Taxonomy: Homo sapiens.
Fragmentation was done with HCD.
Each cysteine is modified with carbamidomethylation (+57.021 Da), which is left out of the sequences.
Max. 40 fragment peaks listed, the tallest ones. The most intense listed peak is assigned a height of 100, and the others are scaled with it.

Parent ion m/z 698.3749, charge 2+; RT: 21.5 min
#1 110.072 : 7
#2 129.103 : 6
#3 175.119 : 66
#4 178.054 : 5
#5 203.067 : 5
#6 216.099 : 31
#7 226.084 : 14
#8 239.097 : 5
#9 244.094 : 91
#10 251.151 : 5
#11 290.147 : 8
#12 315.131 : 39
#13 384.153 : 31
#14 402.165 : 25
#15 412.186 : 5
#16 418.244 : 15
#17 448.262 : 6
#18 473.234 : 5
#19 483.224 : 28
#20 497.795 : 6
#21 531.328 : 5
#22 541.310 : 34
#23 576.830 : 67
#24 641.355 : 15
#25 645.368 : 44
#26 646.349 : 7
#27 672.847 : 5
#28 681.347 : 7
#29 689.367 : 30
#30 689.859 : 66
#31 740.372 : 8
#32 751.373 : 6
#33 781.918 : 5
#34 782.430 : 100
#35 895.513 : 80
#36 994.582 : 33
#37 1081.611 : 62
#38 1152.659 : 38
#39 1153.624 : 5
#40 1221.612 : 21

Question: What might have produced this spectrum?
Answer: NEASVLHNLKDR
Certainty: 99%

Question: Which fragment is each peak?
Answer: 110.072 [H immonium], 175.119 [y1], 216.099 [a2], 226.084 [b2-H2O], 244.094 [b2], 251.151 [int LH], 290.147 [y2], 315.131 [b3], 384.153 [b4-H2O], 402.165 [b4], 418.244 [y3], 448.262 [y7++], 483.224 [b5-H2O], 497.795 [y8++], 531.328 [y4], 541.310 [y9++], 576.830 [y10++], 641.355 [y11++], 645.368 [y5], 689.367 [prec-H2O++], 689.859 [prec-NH3++], 751.373 [b7], 782.430 [y6], 895.513 [y7], 994.582 [y8], 1081.611 [y9], 1152.659 [y10]

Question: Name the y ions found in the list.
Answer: y1, y2, y3, y4, y5, y6, y7, y8, y9, y10 and y11.

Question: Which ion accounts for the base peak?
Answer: mz=782.430; ion=y6; description=the last 6 residues (HNLKDR), charge 1+

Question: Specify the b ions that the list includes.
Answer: b2, b3, b4 and b7.